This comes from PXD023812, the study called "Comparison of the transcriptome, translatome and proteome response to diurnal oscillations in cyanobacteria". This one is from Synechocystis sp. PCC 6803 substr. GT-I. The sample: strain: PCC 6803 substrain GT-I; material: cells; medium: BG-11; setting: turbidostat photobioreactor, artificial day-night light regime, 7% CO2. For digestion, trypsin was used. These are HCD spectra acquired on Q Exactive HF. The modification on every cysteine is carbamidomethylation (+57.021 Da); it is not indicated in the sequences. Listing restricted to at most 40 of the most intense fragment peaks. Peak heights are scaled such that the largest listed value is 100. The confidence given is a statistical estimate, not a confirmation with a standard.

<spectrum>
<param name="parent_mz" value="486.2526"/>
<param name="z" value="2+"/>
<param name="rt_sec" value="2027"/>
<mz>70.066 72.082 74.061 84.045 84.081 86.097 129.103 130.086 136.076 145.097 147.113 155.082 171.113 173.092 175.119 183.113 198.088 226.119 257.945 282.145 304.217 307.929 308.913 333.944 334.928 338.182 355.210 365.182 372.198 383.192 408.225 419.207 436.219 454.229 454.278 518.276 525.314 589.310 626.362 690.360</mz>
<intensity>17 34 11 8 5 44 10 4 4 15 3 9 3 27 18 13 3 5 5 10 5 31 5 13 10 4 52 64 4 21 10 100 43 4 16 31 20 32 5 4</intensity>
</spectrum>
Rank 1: [-17.0265]-QVATAVPM[+15.9949]R
P(correct): 0.99
Modified residues: cyclisation to pyroglutamate on the N-terminus and oxidation on M8
Calculated monoisotopic mass: 970.4906 Da
Bond coverage: 5 of 8
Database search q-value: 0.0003
Protein: Membrane protein (pilM, P74186)
Protein positions: 80-88
Precursor neutral mass: 970.491 Da
Residues the ladder does not order: Q1-A3, P7-M8
Peak annotations:
* 419.21 = y3
* 365.18 = b4-H2O
* 355.21 = y3-CH4SO
* 436.22 = b5-H2O
* 72.08 = V immonium
* 589.31 = y5
* 518.28 = y4
* 173.09 = int AT
* 383.19 = b4
* 525.31 = y5-CH4SO
* 175.12 = y1
* 70.07 = P immonium
* 454.28 = y4-CH4SO
* 145.10 = int AT-CO
* 183.11 = a2
* 74.06 = T immonium
* 282.15 = b3
* 155.08 = int AT-H2O
* 84.05 = a1
* 626.36 = y6-CH4SO
* 690.36 = y6
* 454.23 = b5
* 372.20 = y7-H2O++
* 171.11 = int VA